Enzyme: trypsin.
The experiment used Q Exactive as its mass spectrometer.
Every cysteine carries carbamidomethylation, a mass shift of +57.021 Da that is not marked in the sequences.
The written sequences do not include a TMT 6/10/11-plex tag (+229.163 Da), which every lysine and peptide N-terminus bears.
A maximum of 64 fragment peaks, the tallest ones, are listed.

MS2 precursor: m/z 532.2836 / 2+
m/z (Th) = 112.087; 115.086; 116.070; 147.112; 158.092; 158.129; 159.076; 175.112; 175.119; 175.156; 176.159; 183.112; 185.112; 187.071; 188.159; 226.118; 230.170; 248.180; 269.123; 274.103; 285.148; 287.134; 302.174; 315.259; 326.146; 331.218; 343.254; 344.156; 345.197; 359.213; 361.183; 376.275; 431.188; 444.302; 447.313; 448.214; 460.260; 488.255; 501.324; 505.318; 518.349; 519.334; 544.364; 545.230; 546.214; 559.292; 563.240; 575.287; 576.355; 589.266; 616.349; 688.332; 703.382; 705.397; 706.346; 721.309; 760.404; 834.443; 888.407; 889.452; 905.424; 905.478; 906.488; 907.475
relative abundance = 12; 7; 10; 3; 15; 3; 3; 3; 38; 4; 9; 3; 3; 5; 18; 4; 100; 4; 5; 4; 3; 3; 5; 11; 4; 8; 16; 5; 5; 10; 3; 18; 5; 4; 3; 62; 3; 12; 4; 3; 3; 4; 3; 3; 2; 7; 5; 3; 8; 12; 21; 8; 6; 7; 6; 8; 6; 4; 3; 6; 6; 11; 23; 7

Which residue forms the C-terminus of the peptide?
It is arginine (R).

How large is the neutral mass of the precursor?
Multiplying (m/z − 1.00728) by 2 gives a neutral mass of 1062.553 Da.

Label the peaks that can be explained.
112.087 (imm(R-NH3)) | 158.092 (y1-NH3) | 175.119 (y1) | 230.170 (cleaved tag) | 274.103 (int. TGN[Deamidated]) | 287.134 (y2-NH3) | 315.259 (a1) | 343.254 (b1) | 344.156 (y3-NH3) | 361.183 (y3) | 431.188 (y4-NH3) | 444.302 (b2) | 448.214 (y4) | 501.324 (b3) | 545.230 (y5-H2O) | 546.214 (y5-NH3) | 563.240 (y5) | 616.349 (b4) | 703.382 (b5) | 721.309 (y7) | 760.404 (b6) | 889.452 (b7)

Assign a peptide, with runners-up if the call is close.
#1 ITGN[Deamidated]SGER - 0.99

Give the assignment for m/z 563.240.
m/z 563.240: y5, the last 5 residues (NSGER), charge 1+.

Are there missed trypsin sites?
Count: 0.

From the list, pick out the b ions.
b1, b2, b3, b4, b5, b6 and b7.

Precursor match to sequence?
The mass error is +1.7 ppm, as the calculated m/z is 532.2827.